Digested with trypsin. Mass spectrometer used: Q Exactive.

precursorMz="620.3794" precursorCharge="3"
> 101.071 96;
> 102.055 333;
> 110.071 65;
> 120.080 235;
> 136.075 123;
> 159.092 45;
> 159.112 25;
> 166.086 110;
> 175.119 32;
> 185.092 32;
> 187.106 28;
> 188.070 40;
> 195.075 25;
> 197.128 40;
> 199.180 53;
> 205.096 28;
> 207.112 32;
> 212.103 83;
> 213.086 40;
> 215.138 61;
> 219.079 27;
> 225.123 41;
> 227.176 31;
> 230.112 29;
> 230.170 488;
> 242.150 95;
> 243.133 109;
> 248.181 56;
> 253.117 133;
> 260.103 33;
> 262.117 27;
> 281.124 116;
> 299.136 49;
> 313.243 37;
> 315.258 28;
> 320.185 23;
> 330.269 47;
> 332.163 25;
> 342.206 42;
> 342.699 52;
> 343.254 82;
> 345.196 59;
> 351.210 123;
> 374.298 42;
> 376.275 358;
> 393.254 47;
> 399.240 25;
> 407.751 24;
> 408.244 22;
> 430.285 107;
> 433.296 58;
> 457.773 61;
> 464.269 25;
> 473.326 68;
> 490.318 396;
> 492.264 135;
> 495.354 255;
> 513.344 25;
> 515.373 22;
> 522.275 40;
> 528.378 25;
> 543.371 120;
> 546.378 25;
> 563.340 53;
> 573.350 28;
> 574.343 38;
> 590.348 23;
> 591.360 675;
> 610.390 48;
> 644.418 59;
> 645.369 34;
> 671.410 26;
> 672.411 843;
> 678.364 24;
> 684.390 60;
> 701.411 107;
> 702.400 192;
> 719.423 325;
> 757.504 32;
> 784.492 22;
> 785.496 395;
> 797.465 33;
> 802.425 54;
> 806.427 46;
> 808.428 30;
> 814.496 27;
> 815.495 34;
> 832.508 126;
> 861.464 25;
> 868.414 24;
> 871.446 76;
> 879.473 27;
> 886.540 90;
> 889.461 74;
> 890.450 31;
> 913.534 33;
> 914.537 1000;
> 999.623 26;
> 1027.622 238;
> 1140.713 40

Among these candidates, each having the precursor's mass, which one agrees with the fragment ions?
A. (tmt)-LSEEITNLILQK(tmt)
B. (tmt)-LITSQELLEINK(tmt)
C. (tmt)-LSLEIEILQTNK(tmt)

Which one? C, (tmt)-LSLEIEILQTNK(tmt). The counts of b and y ions that match are 3 for A, 5 for B and 13 for C.

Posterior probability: 0.99
Annotation: b6 = 914.537, b4 = 672.411, y3 = 591.360, cleaved tag = 230.170, y2 = 490.318, b5 = 785.496, y1 = 376.275, imm E = 102.055, y4 = 719.423, b7 = 1027.622, y4-NH3 = 702.400, y5 = 832.508, y4-H2O++ = 351.210, b3 = 543.371, int LE = 243.133, b2 = 430.285, y4-H2O = 701.411, imm Q = 101.071, int LQ = 242.150, a6 = 886.540, int QT-H2O = 212.103, b1 = 343.254, int LE-CO = 215.138, a4 = 644.418, int IL-CO = 199.180, int LE-H2O = 225.123, b8 = 1140.713, y3-NH3 = 574.343, a5 = 757.504, int IL = 227.176, int QT = 230.112, y3-H2O = 573.350, a1 = 315.258, y5-H2O = 814.496, a7 = 999.623, y5-H2O++ = 407.751, a3 = 515.373, y5-NH3++ = 408.244